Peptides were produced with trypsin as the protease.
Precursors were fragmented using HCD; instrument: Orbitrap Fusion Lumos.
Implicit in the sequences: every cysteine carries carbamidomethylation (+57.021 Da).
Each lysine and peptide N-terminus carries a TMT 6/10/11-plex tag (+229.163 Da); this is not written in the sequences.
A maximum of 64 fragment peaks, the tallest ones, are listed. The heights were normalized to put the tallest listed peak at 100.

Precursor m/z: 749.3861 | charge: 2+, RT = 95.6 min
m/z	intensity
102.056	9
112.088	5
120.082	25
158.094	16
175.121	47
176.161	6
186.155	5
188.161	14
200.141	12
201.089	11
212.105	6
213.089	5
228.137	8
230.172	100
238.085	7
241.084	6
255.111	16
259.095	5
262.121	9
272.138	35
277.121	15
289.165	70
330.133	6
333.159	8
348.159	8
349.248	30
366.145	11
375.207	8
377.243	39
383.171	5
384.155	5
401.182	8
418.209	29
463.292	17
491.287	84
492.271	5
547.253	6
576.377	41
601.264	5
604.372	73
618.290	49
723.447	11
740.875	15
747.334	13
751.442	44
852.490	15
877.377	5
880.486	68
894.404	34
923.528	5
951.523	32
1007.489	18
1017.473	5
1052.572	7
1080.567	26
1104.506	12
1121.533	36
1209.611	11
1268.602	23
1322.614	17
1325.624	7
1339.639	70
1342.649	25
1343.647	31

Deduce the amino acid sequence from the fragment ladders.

Precursor m/z 749.3861 at 2+ works out to 1496.758 Da neutral mass.

y-ion series, C-terminus onward, starting at 19.018 (water plus a proton):
y1 175.121: +156.103 = R
y2 289.165: +114.044 = N
y3 418.209: +129.044 = E
y4 547.253: +129.044 = E
y5 618.290: +71.037 = A
y6 747.334: +129.044 = E
y7 894.404: +147.070 = F
y8 1007.489: +113.085 = L/I
y9 1121.533: +114.044 = N
Between the last y ion and the whole peptide (MH+): 376.23 = F with the terminal +229.16

The b-ion series, read from the N-terminus, with a start of 1.007 (one proton):
b1 377.243: +376.236 = F with the terminal +229.16
b2 491.287: +114.044 = N
b3 604.372: +113.085 = L/I
b4 751.442: +147.070 = F
b5 880.486: +129.044 = E
b6 951.523: +71.037 = A
b7 1080.567: +129.044 = E
b8 1209.611: +129.044 = E
(MH+ - H2O) less the final b ion: 270.14 = a gap that fits N + R (order open)

The peptide that matches is FNIFEAEENR, with a calculated mass of 1496.746 Da. The masses do not tell L from I, so that choice is not read from the ladders.

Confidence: 0.99
Interpreted peaks: 102.056: imm(E), 112.088: imm(R-NH3), 120.082: imm(F), 158.094: y1-NH3, 175.121: y1, 200.141: int. NI-CO, 201.089: int. EA, 228.137: int. NI, 230.172: tag ion, 241.084: int. EE-H2O, 259.095: int. EE, 272.138: y2-NH3, 277.121: int. FE, 289.165: y2, 330.133: int. EAE, 348.159: int. FEA, 349.248: a1, 375.207: int. NIF, 377.243: b1, 401.182: y3-NH3, 418.209: y3, 463.292: a2, 491.287: b2, 547.253: y4, 576.377: a3, 601.264: y5-NH3, 604.372: b3, 618.290: y5, 723.447: a4, 740.875: p-NH3(2+), 747.334: y6, 751.442: b4, 852.490: a5, 877.377: y7-NH3, 880.486: b5, 894.404: y7, 923.528: a6, 951.523: b6, 1007.489: y8, 1052.572: a7, 1080.567: b7, 1104.506: y9-NH3, 1121.533: y9, 1209.611: b8